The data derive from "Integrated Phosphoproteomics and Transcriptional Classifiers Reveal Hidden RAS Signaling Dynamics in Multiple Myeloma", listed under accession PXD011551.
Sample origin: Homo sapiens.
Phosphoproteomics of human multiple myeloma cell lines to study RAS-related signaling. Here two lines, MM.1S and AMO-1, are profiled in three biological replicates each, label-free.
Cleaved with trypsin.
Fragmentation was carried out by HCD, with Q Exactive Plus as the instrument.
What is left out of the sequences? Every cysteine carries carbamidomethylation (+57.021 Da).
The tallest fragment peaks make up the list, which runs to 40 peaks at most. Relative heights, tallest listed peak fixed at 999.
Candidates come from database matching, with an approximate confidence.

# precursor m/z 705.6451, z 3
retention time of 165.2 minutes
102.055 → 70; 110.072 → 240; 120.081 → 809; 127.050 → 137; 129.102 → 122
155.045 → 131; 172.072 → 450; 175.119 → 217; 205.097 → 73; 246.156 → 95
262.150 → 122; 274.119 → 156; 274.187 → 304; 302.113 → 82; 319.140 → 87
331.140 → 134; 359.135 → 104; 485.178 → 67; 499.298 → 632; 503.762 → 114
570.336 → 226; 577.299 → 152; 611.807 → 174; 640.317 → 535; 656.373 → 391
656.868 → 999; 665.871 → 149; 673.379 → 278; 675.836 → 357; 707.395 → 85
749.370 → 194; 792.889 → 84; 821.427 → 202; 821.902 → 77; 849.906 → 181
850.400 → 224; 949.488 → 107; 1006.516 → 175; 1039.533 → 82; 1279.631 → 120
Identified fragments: y1+ +R 175.119, y2+ +A 246.156, y5+ +PGV 499.298, y6+ +A 570.336, y7+ +H 707.395, y11+ 949.488, y12+ +G 1006.516, y12++ 503.762, y13++ +F 577.299, b2+ +GN 172.072, b3+ +F 319.140, y14-H3PO4++ 611.807, y15-H3PO4+ 1279.631, y15-H3PO4++ 640.317, y16-H3PO4++ 675.836, y17-H3PO4++ 749.370, y18-H3PO4++ 792.889, y20-H3PO4++ 849.906, b2-NH3+ 155.045, b3-NH3+ 302.113, b4-NH3+ 359.135, internal FG 205.097, Imm-H 110.072, Imm-F 120.081, y20-H3PO4++ iso1 850.400
Candidates, best first:
1. GNFGGSFAGS[Phospho]FGGAGGHAPGVAR: 0.99
Monoisotopic mass: 2113.9120 Da
Share of listed intensity explained: 63%
Backbone bonds with an ion: 10 of 22
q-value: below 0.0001
Organism: Homo sapiens